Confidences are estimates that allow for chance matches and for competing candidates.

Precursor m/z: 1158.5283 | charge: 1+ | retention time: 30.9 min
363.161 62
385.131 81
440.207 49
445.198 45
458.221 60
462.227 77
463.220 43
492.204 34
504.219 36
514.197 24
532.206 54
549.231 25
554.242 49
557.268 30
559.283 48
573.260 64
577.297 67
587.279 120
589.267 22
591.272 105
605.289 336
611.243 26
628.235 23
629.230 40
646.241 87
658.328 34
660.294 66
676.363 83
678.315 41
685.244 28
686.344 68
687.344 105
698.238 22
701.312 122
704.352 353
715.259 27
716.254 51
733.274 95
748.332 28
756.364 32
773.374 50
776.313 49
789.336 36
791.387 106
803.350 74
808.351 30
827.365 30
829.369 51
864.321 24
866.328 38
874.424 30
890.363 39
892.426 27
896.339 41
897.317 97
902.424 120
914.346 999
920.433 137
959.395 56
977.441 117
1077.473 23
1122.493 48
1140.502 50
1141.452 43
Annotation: 704.35 b6, 605.29 b5, 920.43 b8, 701.31 y6, 902.42 b8-H2O, 587.28 b5-H2O, 977.44 b9, 791.39 b7, 676.36 a6, 462.23 SQFV internal, 686.34 b6-H2O, 577.30 a5, 363.16 SQF internal, 458.22 b4, 829.37 y7, 773.37 b7-H2O, 1140.50 precursor-H2O, 554.24 y5, 463.22 FVSE internal, 892.43 a8
Suggested sequence: EISQFVSEGY
Confidence: 99%
Formula: C52H75N11O19 | Error: -2.6 ppm | Intensity explained: 41% | Cleavages seen: 7 of 9 | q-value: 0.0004 | Source protein: DNA repair protein SWI5 homolog (SWI5, Q1ZZU3)

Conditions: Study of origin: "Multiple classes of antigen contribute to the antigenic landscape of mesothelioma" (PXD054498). organism=Homo sapiens. Sample conditions: material: pleural effusion cells; clinical group: epithelioid malignant pleural mesothelioma; extract: HLA class I peptides (W6/32 immunoprecipitation). Note that the peptides were measured with no protease digestion. Instrument for these spectra: Bruker Daltonics timsTOF series.